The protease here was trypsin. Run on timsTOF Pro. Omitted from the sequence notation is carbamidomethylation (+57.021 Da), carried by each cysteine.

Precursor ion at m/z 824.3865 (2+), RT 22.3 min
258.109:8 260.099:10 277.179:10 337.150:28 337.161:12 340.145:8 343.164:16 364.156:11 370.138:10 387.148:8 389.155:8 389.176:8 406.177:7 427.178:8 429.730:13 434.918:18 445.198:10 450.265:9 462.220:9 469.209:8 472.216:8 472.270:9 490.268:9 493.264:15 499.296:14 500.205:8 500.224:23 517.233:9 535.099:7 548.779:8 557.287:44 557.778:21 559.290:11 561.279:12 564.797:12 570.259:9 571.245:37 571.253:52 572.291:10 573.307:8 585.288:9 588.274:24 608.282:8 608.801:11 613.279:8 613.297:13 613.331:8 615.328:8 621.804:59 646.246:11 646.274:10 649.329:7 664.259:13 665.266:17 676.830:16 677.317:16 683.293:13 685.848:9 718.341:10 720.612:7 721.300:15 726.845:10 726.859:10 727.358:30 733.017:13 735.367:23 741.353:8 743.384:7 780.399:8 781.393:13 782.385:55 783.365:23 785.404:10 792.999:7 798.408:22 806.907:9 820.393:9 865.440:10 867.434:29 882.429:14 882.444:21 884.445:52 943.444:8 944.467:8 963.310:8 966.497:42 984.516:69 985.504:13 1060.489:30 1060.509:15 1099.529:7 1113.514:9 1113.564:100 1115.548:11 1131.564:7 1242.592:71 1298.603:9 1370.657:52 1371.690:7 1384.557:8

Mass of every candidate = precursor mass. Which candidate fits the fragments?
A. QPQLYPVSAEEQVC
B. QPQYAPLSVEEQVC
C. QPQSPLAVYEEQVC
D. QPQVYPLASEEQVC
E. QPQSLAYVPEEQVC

The answer is QPQYAPLSVEEQVC, option B. Count of matched b and y ions: 6 for A, 10 for B, 6 for C, 6 for D and 6 for E.

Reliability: very strong
Peaks accounted for:
  406.177 y(3)
  664.259 y(5)
  1060.489 y(9)
  517.233 b(4)
  588.274 b(5)
  798.408 b(7)
  984.516 b(9)
  1113.564 b(10)
  1242.592 b(11)
  1370.657 b(12)
  389.155 y(3)-NH3
  646.246 y(5)-H2O
  1113.514 y(10)-H2O
  337.150 b(3)-NH3
  500.205 b(4)-NH3
  570.259 b(5)-H2O
  571.253 b(5)-NH3
  780.399 b(7)-H2O
  781.393 b(7)-NH3
  867.434 b(8)-H2O
  966.497 b(9)-H2O
  387.148 int EEQ